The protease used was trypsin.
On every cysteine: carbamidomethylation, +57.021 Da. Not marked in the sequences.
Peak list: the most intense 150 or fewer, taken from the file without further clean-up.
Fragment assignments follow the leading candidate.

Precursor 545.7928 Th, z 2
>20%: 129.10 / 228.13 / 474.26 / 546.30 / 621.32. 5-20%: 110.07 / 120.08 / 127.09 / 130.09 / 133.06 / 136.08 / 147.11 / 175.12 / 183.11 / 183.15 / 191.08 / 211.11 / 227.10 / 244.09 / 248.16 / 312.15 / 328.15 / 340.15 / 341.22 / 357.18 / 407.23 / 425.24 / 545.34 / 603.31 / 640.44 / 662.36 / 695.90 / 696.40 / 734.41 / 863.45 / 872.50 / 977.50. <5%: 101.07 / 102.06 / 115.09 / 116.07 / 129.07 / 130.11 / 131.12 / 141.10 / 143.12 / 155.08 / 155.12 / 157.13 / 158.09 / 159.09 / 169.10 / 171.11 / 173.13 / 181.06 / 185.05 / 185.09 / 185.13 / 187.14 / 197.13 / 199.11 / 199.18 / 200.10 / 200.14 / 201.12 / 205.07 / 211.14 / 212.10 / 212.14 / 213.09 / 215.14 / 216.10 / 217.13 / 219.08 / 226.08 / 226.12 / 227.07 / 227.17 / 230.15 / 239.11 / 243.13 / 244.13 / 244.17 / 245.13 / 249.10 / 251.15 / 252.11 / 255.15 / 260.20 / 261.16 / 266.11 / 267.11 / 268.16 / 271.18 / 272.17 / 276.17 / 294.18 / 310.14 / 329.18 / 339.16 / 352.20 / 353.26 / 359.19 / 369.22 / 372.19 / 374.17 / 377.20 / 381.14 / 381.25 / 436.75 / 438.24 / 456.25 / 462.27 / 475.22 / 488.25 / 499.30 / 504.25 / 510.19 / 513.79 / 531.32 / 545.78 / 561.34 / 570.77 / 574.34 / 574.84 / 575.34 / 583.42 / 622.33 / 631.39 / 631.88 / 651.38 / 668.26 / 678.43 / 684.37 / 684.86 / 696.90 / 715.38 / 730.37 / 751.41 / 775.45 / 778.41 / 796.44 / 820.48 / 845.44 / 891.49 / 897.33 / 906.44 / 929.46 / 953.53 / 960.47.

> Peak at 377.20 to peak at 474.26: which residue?
The match is proline (P): gap 97.06, residue mass 97.05.

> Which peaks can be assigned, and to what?
m/z 147.11: y1
m/z 248.16: y2
m/z 377.20: y3
m/z 474.26: y4
m/z 621.32: y5
m/z 734.41: y6
m/z 863.45: y7
m/z 977.50: y8
m/z 228.13: b2
m/z 357.18: b3
m/z 129.10: y1-H2O
m/z 130.09: y1-NH3
m/z 230.15: y2-H2O
m/z 359.19: y3-H2O
m/z 456.25: y4-H2O
m/z 603.31: y5-H2O
m/z 845.44: y7-H2O
m/z 960.47: y8-NH3
m/z 211.11: b2-NH3
m/z 339.16: b3-H2O
m/z 340.15: b3-NH3
m/z 200.14: a2
m/z 329.18: a3
m/z 199.11: internal PE-CO
m/z 215.14: internal EI-CO
m/z 216.10: internal NE-CO
m/z 217.13: internal FP-CO
m/z 226.08: internal NE-H2O
m/z 227.10: internal PE
m/z 243.13: internal EI
m/z 244.09: internal NE
m/z 245.13: internal FP
m/z 261.16: internal IF
m/z 310.14: internal PET-H2O
m/z 328.15: internal PET
m/z 374.17: internal FPE
m/z 475.22: internal FPET
m/z 102.06: imm. E
m/z 120.08: imm. F
m/z 130.11: y1-H2O isotope
m/z 622.33: y5 isotope

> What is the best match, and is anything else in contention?
LNEIFPETK
Confidence: near certain

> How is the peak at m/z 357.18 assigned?
m/z 357.18 represents b3, namely the first 3 residues (LNE), charge 1+.